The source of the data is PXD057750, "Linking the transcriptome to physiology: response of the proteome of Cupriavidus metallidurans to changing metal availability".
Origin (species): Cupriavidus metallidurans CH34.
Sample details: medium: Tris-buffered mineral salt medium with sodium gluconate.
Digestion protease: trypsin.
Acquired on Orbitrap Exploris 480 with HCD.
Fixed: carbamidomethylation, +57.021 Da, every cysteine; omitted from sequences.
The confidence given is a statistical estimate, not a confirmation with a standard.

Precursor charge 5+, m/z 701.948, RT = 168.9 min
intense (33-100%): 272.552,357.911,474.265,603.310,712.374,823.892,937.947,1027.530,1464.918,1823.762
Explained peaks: 474.27 -> y4, 712.37 -> b7, 823.89 -> b16-17(2+)
Candidate peptides:
* AEGIEVLEHTQASQVAHMDGEFVLTTTHGELR [60%]
Neutral mass: 3504.704 Da